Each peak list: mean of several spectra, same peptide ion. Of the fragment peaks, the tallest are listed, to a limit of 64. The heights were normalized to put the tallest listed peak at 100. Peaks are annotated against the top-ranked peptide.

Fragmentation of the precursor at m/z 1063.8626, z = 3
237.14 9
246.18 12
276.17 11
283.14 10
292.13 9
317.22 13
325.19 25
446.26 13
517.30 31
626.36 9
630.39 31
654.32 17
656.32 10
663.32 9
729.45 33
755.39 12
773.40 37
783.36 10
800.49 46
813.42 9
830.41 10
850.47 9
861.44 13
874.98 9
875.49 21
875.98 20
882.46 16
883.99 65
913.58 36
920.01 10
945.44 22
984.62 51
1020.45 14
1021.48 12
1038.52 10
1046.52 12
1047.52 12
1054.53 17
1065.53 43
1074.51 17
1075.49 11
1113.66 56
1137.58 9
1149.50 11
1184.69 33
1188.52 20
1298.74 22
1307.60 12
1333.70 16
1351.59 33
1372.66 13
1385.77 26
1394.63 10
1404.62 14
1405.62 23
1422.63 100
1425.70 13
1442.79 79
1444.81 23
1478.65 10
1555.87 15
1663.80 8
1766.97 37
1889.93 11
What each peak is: 246.18 y2+ +VK, 317.22 y3+ +A, 446.26 y4+ +E, 517.30 y5+ +A, 630.39 y6+ +I, 729.45 y7+ +V, 800.49 y8+ +A, 913.58 y9+ +L, 984.62 y10+ +A, 1113.66 y11+ +E, 1184.69 y12+ +A, 1298.74 y13+ +N, 1385.77 y14+ +S, 1442.79 y15+ +G, 1555.87 y16+ +L, 920.01 y19++ +APN(deam), 773.40 b8+, 830.41 b9+ +G, 945.44 b10+ +D, 1074.51 b11+ +E, 1188.52 b13+ +GG, 1351.59 b14+ +Y, 1422.63 b15+ +A, 1372.66 b29++, 875.49 y18-H2O++, 875.98 y18-NH3++, 656.32 b7-H2O+, 755.39 b8-H2O+, 1404.62 b15-H2O+, 1405.62 b15-NH3+, 1394.63 a15+, 292.13 GYA internal, 1075.49 b11+ 13C
Candidate peptides:
1. AKGMNTAVGDEGGYAPN(deam)LGSNAEALAVIAEAVK (99%)
Formula: C136H221N37O49S | Explained intensity: 64% | Residues whose order the peaks leave open: A1-V8, P16-N17, V32-K33

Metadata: The biological source of the sample is Escherichia coli. The experiment used HCD for fragmentation.